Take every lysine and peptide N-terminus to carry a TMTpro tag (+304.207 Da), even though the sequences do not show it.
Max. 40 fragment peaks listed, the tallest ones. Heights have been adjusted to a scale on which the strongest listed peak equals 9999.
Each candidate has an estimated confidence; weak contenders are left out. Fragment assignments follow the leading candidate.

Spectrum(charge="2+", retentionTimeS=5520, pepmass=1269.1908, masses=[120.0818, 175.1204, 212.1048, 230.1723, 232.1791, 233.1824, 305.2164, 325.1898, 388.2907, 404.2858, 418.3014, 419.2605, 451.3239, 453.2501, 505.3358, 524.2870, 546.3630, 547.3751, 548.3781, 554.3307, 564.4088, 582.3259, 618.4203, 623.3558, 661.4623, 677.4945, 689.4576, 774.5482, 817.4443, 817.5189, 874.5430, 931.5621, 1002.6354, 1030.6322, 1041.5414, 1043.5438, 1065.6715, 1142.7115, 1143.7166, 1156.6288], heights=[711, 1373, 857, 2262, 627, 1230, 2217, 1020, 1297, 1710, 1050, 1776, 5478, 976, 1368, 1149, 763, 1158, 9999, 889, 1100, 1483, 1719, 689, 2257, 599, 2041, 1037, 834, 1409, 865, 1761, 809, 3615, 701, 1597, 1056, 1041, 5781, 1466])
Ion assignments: 451.3239 [y1 +K] | 564.4088 [y2 +I] | 677.4945 [y3 +L] | 1065.6715 [y6 +PQY] | 419.2605 [b1 +N] | 582.3259 [b2 +Y] | 1041.5414 [b6] | 554.3307 [a2] | 120.0818 [immonium F] | 305.2164 [whole tag]
Shortlist: {"NYPNTFWMNPQYLIK": "confident, 99%"}
Modifications: only the fixed ones; Precursor mass error: +9.3 ppm; Bond coverage: 7 of 14; Neutral mass: 2536.367 Da

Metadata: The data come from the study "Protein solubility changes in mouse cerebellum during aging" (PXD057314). This one is from Mus musculus. Recorded for this sample: run type: fraction series; material: cerebellum; fraction: 42. Cleavage enzyme: trypsin. The measurements used Orbitrap Exploris 480 as the mass spectrometer and HCD for fragmentation.